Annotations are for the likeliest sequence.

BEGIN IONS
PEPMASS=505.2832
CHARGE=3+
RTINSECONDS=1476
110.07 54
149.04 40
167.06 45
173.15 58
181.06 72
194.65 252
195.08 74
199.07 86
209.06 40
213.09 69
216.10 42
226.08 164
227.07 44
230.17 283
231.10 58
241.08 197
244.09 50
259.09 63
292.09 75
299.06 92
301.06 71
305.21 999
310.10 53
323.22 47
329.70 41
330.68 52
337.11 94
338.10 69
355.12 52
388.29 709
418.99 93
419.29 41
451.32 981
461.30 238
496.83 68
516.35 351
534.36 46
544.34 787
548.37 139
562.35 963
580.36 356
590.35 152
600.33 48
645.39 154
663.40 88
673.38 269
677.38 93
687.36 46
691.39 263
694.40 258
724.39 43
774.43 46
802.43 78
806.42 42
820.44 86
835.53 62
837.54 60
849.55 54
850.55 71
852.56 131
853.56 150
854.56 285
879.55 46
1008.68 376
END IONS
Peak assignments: y1 +K(+304.21) (451.32), y2 +E (580.36), y3 +N (694.40), b2 +EK(+304.21) (562.35), b3 +E (691.39), b4 +E (820.44), y3-NH3 (677.38), y4-NH3 (806.42), b2-H2O (544.34), b3-H2O (673.38), b4-H2O (802.43), a2 (534.36), a3 (663.40), tag ion (305.21)
Possible peptides:
- EK(+304.21)EENEK(+304.21) (almost certain, 99%)
Elemental formula: C52[13C]14H110N12[15N]4O23
Calculated monoisotopic mass: 1512.8281 Da
Precursor mass error: -0.2 ppm
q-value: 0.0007
Organism: Mus musculus
Neutral mass: 1512.828 Da
Stretches of unproven order: E1-K2

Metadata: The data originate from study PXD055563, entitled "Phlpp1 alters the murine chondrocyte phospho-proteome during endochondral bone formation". In terms of species, the sample is from Mus musculus. Experimental condition: material: chondrocytes; extract: total protein (unenriched); fraction: 01. The digesting enzyme was trypsin. Instrument = Orbitrap Fusion Lumos.